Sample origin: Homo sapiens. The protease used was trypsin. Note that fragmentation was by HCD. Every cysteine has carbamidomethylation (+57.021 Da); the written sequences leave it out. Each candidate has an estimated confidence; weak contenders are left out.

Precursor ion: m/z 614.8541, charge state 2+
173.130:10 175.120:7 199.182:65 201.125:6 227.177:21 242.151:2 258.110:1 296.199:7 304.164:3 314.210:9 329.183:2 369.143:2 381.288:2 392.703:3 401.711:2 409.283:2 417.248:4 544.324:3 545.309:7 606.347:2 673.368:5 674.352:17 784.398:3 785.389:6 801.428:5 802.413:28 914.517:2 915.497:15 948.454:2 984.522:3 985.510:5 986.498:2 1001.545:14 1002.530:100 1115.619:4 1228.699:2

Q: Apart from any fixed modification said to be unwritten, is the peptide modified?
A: Reportable modification: yes; deamidation on Q9.

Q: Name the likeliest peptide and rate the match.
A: LISLQEQLQ[+0.9840]R
Certainty: 99%
Other contenders: nothing close

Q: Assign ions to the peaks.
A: 173.130 is internal IS-28, 175.120 is y1, 199.182 is a2, 201.125 is internal IS, 227.177 is b2, 242.151 is internal LQ, 258.110 is internal QE, 296.199 is b3-18, 304.164 is y2, 314.210 is b3, 329.183 is internal SLQ, 392.703 is y6-18^2, 401.711 is y6^2, 409.283 is b4-18, 417.248 is y3, 545.309 is y4, 674.352 is y5, 784.398 is y6-18, 785.389 is y6-17, 802.413 is y6, 915.497 is y7, 984.522 is y8-18, 985.510 is y8-17, 1002.530 is y8, 1115.619 is y9, 1228.699 is prec

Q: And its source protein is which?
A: Transcription initiation factor TFIID subunit 7-like (TAF7L, Q5H9L4), residues 449 to 458.

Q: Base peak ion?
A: The ion y8 gives the peak at m/z 1002.530; it corresponds to the last 8 residues (SLQEQLQR), charge 1+.

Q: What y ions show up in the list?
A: y1, y2, y3, y4, y5, y6, y7, y8 and y9.

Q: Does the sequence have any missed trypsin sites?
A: Missed cleavages: none.